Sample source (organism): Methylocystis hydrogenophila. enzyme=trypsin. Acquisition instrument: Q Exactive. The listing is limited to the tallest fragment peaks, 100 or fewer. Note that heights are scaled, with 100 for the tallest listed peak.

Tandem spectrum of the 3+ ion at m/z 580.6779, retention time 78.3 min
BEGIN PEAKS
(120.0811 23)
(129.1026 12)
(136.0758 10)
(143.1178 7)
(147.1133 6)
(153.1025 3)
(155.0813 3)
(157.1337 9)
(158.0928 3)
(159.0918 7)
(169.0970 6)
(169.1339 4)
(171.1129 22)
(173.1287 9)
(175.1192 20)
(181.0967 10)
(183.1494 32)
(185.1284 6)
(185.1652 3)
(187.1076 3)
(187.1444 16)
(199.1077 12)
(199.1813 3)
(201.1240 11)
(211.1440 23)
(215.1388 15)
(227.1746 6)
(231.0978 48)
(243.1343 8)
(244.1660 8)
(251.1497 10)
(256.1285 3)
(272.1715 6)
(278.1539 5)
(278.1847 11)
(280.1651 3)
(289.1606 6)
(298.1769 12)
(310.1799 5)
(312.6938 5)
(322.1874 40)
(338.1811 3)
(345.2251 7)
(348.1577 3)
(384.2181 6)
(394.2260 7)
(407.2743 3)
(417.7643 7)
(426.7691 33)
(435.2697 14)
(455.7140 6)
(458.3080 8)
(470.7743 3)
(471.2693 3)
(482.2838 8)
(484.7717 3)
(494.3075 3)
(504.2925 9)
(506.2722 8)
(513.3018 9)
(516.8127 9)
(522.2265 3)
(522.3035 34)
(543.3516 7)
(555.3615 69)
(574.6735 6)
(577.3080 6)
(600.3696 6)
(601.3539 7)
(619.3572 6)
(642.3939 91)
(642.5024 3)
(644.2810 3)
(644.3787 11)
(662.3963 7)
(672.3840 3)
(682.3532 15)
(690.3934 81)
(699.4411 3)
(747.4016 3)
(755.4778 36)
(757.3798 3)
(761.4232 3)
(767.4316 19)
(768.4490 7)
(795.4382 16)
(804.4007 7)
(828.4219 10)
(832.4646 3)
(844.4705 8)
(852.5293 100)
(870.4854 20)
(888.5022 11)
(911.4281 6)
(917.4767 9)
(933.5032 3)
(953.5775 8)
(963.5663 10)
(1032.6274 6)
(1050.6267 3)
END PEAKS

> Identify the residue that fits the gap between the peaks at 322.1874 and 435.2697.
A difference of 113.0823 is observed; it matches leucine or isoleucine (L/I), residue mass 113.0841.

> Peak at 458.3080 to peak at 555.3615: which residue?
The gap comes to 97.0535. The residue that fits is proline (P), residue mass 97.0528.

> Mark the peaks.
y1 +R = 175.1192, y3 +GL = 345.2251, y4 +I = 458.3080, y5 +P = 555.3615, y5++ = 278.1847, y6 +S = 642.3939, y7 +L = 755.4778, y8 +P = 852.5293, y8++ = 426.7691, y9 +T = 953.5775, y10 +P = 1050.6267, b2 +LA = 185.1284, b3 +H = 322.1874, b4 +L = 435.2697, b5 +S = 522.3035, b6 +P = 619.3572, b6++ = 310.1799, b7 +A = 690.3934, b8++ +P = 394.2260, b9 +T = 888.5022, y1-NH3 = 158.0928, y6-H2O++ = 312.6938, y8-H2O++ = 417.7643, y10-H2O = 1032.6274, y10-H2O++ = 516.8127, y13-H2O++ = 644.3787, b5-H2O = 504.2925, b7-H2O = 672.3840, b9-H2O = 870.4854, a2 = 157.1337, a4 = 407.2743, a5 = 494.3075, a7 = 662.3963, precursor-H2O+++ = 574.6735, int IG-CO = 143.1178, int PA = 169.0970, int IG = 171.1129, int LS-CO = 173.1287, int PT-H2O = 181.0967, int PL-CO = 183.1494, int PT = 199.1077, int LS = 201.1240, int PL = 211.1440, int HL = 251.1497, int SPA = 256.1285, int LSP-H2O = 280.1651, int LSP = 298.1769, int HLS = 338.1811

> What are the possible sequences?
{"LAHLSPAPTPLSPIGLR": "firm, 99%"}

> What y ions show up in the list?
y1, y3, y4, y5, y6, y7, y8, y9 and y10.

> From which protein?
RsmB/NOP family class I SAM-dependent RNA methyltransferase (EHO51_07225, A0A3G8MCK4, Methylocystis rosea), residues 173 to 189; it is shared, with other genes numbering 1.

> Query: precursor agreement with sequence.
Calculation gives m/z 580.6771, hence an error of +1.4 ppm.